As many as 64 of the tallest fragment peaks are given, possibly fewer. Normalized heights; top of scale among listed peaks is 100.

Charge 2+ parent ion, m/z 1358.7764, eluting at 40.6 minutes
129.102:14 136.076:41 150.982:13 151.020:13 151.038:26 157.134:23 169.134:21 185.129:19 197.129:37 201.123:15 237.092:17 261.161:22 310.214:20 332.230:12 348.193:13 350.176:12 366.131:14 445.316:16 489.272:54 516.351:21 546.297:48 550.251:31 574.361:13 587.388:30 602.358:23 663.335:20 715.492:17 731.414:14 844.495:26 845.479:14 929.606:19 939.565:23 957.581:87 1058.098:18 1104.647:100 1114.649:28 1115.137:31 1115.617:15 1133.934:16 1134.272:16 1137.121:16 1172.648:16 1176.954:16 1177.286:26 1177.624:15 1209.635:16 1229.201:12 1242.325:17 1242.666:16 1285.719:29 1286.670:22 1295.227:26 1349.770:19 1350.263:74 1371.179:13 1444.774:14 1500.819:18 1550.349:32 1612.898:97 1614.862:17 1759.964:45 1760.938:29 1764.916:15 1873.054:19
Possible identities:
#1 FLIDINKLFPEEQAETLKAAIGKK [0.50]
#2 FLIDINKLFPEEQAETIKAAIGKK [0.50]
These differ only by I and L, which have the same mass.
Neutral mass: 2715.538 Da
Fragment assignments for the first candidate: 332.230 (y3) | 445.316 (y4) | 516.351 (y5) | 587.388 (y6) | 715.492 (y7) | 1612.898 (y15) | 1759.964 (y16) | 1873.054 (y17) | 1058.098 (y19^2) | 1114.649 (y20^2) | 261.161 (b2) | 489.272 (b4) | 602.358 (b5) | 844.495 (b7) | 957.581 (b8) | 1104.647 (b9) | 1285.719 (b23^2) | 129.102 (y1-H2O) | 939.565 (b8-H2O) | 574.361 (a5) | 1349.770 (prec-H2O^2) | 1350.263 (prec-NH3^2)
Apparently also in the isolation window: ALYSDIVTLENKDGEKFKTVKPYVFIVGQDEPVISM (3+, m/z 1358.38): 185.129 (b2) | 237.092 (y2) | 348.193 (b3) | 350.176 (y3) | 546.297 (y5) | 550.251 (b5) | 663.335 (b6)

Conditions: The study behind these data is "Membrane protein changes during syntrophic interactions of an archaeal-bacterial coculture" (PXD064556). The study's record names Nitratidesulfovibrio vulgaris str. Hildenborough and Methanococcus maripaludis S2. Sample details: treatment: monoculture; material: whole cells; medium: CCMA medium, anaerobic, 37 °C; time: stationary phase. enzyme=trypsin. MS instrument: Orbitrap Exploris 480 | fragmentation: HCD.